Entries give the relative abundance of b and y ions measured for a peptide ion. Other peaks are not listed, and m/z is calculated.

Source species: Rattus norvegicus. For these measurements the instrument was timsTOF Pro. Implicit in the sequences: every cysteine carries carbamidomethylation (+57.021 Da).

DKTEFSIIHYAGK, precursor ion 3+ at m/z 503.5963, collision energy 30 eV
244.129:45 (b2),275.171:50 (y3)
345.177:54 (b3),438.235:49 (y4)
474.219:58 (b4),518.285:78 (y9++)
575.294:94 (y5),621.288:18 (b5)
633.330:62 (y11++),653.327:71 (b11++)
681.838:51 (b12++),688.378:34 (y6)
708.320:41 (b6),801.462:15 (y7)
821.404:43 (b7),888.494:100 (y8)
1035.562:25 (y9),1164.605:18 (y10)

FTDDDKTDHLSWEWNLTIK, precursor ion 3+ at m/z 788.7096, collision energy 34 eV
249.123:51 (b2),361.245:25 (y3)
364.150:18 (b3),474.329:36 (y4)
479.177:17 (b4),538.220:80 (b9++)
545.290:16 (y8++),588.372:42 (y5)
588.806:43 (y9++),594.204:8 (b5)
594.762:100 (b10++),638.278:67 (b11++)
645.348:27 (y10++),713.878:21 (y11++)
722.299:29 (b6),731.318:21 (b12++)
771.391:24 (y12++),774.451:39 (y6)
795.839:41 (b13++),821.915:14 (y13++)
823.347:17 (b7),885.962:41 (y14++)
888.879:21 (b14++),903.493:61 (y7)
938.374:22 (b8),943.476:27 (y15++)
945.900:27 (b15++),1000.989:33 (y16++)
1002.442:22 (b16++),1052.966:16 (b17++)
1058.503:64 (y17++),1075.433:16 (b9)
1089.573:22 (y8),1109.027:33 (y18++)
1109.508:31 (b18++),1176.605:28 (y9)
1289.689:14 (y10),1426.748:7 (y11)
1461.628:7 (b12)

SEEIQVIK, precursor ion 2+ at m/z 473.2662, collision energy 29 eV
260.197:11 (y2),346.124:31 (b3)
359.265:43 (y3),487.324:46 (y4)
587.267:74 (b5),600.408:39 (y5)
686.336:5 (b6),729.451:100 (y6)
858.493:22 (y7)

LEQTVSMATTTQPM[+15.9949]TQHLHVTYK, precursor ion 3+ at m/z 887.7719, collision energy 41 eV
243.134:63 (b2),371.193:100 (b3)
411.224:72 (y3),472.240:51 (b4)
571.309:77 (b5),658.341:23 (b6)
749.877:34 (y12++),789.381:8 (b7)
800.401:52 (y13++),860.418:39 (b8)
901.449:36 (y15++),936.967:66 (y16++)
1002.487:54 (y17++),1046.004:59 (y18++)
1095.538:38 (y19++),1146.062:19 (y20++)
1210.091:35 (y21++),1535.708:6 (b14)

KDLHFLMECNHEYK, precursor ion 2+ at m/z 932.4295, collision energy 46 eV
494.272:56 (b4),576.278:38 (y4)
641.341:70 (b5),754.425:78 (b6)
850.351:100 (y6),979.394:57 (y7)
1014.508:68 (b8),1288.581:11 (b10)
1554.683:37 (b12)

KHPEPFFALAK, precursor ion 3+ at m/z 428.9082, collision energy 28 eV
266.161:9 (b2),331.234:26 (y3)
402.271:62 (y4),477.745:100 (b8++)
492.257:56 (b4),510.282:80 (y9++)
549.340:61 (y5),589.309:61 (b5)
696.408:43 (y6),736.378:75 (b6)
793.461:54 (y7)

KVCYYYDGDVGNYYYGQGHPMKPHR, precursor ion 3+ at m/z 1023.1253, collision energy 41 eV
409.231:78 (y3),714.328:62 (b5)
874.410:62 (y14++),902.478:88 (y7)
902.920:100 (y15++),959.499:55 (y8)
1164.467:27 (b9),1177.524:55 (y20++)
1340.587:57 (y22++)

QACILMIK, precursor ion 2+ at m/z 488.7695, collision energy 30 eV
260.197:100 (y2),360.134:50 (b3)
391.237:87 (y3),473.218:24 (b4)
504.321:75 (y4),617.405:67 (y5)
777.436:51 (y6),830.426:17 (b7)
848.473:96 (y7)

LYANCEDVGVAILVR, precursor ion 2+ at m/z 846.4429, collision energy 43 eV
277.155:54 (b2),348.192:75 (b3)
387.271:100 (y3),462.235:62 (b4)
500.355:53 (y4),571.393:72 (y5)
670.461:86 (y6),727.482:32 (y7)
751.308:39 (b6),826.551:45 (y8)
866.335:55 (b7),941.578:69 (y9)
965.403:17 (b8),1070.620:50 (y10)
1121.493:24 (b10),1230.651:24 (y11)
1344.694:48 (y12),1415.731:54 (y13)

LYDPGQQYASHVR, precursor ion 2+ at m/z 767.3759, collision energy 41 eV
392.182:35 (b3),411.246:19 (y3)
489.234:55 (b4),498.278:38 (y4)
569.315:16 (y5),732.379:91 (y6)
802.373:38 (b7),860.437:17 (y7)
988.496:38 (y8),1045.517:100 (y9)
1142.570:71 (y10),1257.597:8 (y11)

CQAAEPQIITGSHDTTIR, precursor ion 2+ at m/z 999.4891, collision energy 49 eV
289.096:60 (b2),360.134:100 (b3)
560.213:66 (b5),605.325:62 (y5)
657.266:49 (b6),785.325:10 (b7)
829.416:9 (y7),886.438:62 (y8)
898.409:39 (b8),987.485:74 (y9)
1011.493:68 (b9),1100.569:46 (y10)
1213.654:73 (y11),1438.765:48 (y13)

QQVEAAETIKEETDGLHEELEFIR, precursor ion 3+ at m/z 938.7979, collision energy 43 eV
257.124:80 (b2),485.235:75 (b4)
621.828:74 (y10++),677.398:41 (y5)
679.341:66 (y11++),729.865:58 (y12++)
756.352:52 (b7),806.441:41 (y6)
857.400:61 (b8),922.955:63 (y15++)
935.483:30 (y7),940.455:64 (b17++)
970.484:40 (b9),979.497:74 (y16++)
1094.542:42 (y18++),1165.579:100 (y20++)
1230.100:48 (y21++),1279.635:7 (y22++)